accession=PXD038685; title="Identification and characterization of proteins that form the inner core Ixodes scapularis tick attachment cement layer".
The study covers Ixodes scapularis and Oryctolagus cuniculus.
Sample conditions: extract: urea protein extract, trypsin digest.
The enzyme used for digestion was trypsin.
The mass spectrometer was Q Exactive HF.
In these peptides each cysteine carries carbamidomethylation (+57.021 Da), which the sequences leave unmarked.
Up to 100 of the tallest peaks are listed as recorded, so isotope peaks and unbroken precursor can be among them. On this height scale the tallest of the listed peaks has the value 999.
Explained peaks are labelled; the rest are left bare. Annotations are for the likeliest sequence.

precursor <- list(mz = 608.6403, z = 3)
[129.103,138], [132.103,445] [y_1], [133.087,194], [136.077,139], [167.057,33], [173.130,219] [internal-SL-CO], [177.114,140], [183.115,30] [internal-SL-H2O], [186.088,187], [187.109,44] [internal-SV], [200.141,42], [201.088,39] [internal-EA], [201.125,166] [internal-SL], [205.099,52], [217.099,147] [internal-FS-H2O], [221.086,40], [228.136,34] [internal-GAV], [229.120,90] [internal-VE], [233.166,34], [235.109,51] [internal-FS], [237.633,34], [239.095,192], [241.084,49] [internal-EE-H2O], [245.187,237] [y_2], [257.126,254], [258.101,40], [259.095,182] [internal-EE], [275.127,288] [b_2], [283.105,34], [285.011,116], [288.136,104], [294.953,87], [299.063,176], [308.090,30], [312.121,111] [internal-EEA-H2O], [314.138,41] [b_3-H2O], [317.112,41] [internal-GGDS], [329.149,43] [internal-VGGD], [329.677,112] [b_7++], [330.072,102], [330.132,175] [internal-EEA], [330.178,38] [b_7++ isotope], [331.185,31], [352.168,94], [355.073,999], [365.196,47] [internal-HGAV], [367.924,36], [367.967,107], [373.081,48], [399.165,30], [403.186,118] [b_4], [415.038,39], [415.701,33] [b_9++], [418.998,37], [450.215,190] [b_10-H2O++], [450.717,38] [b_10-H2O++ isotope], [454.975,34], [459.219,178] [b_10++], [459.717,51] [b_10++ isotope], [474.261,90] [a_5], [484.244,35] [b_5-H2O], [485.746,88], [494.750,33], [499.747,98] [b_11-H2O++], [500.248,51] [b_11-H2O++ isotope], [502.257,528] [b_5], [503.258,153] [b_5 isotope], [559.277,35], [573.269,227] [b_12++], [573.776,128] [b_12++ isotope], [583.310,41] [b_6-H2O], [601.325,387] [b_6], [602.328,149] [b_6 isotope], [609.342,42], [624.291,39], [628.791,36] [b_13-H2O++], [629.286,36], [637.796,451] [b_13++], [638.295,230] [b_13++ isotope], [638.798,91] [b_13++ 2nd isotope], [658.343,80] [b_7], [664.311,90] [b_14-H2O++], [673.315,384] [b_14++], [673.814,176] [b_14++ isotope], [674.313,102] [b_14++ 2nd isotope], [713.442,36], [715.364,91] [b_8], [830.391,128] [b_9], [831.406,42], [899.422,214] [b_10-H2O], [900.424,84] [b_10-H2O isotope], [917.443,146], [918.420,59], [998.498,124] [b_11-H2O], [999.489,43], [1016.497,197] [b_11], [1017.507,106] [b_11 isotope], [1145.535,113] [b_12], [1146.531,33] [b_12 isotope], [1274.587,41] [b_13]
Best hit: HHGAVVGGDSVEEAFSLL
Match probability: 99%
Molecular formula: C80H122N22O27
Monoisotopic mass: 1822.8850 Da
Cleavages seen: 14 of 17